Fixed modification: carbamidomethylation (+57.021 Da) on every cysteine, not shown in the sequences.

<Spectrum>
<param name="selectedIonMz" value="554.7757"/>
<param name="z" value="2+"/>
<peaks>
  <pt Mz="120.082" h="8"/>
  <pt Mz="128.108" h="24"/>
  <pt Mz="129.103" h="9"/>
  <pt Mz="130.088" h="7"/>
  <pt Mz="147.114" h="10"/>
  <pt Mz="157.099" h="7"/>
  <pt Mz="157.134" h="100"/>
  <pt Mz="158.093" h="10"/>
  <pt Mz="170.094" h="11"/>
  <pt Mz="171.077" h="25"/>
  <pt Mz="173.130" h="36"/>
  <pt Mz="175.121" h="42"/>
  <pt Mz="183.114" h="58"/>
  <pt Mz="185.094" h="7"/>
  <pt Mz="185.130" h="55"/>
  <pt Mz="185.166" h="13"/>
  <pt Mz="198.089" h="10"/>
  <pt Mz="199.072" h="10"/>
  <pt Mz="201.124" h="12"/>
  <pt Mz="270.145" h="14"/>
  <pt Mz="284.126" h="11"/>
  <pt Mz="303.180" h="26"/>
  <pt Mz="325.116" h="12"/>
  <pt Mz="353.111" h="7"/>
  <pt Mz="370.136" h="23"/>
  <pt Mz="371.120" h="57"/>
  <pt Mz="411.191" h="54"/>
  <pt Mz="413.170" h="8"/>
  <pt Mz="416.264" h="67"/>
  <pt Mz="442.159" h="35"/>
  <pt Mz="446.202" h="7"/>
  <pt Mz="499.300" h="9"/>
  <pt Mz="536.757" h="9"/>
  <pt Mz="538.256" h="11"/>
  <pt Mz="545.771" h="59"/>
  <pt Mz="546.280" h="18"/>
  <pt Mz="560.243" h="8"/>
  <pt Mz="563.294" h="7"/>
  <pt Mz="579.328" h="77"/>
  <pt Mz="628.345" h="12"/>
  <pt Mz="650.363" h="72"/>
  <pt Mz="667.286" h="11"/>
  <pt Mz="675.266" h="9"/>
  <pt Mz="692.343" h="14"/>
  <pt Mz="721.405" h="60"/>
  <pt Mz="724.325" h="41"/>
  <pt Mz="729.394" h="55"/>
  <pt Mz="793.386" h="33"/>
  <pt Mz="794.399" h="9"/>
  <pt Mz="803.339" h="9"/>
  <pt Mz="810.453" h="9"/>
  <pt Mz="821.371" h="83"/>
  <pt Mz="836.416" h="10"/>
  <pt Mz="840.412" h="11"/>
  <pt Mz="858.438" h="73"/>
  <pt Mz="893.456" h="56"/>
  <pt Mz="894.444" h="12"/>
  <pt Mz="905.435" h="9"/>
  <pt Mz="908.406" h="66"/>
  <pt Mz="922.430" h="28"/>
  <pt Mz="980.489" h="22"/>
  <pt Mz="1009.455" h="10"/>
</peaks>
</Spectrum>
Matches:
* QSGDAAYGALR	0.99
Mods: none; Theoretical neutral mass: 1107.5309 Da; Error: +5.4 ppm; Explained intensity: 36%; Measured neutral mass: 1107.537 Da; Order not shown by the fragments: G3-D4, G8-L10
Peak identities:
ion	m/z
y1-NH3	158.093
y1	175.121
b2-H2O	198.089
b2-NH3	199.072
b4-H2O	370.136
b4-NH3	371.120
y4	416.264
b5-NH3	442.159
precursor-H2O++	545.771
y5	579.328
y6	650.363
y7	721.405
b9-H2O	803.339
y9	893.456
y10	980.489

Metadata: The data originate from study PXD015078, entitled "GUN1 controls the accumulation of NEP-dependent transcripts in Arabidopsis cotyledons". Species: Arabidopsis thaliana. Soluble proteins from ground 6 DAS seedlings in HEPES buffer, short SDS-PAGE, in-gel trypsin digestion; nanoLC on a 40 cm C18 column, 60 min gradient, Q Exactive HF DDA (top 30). Sample conditions: strain: Col-0; genotype: wild type; material: seedlings (cotyledons); treatment: lincomycin; time: 6 days after sowing; extract: soluble protein fraction. Digestion: trypsin.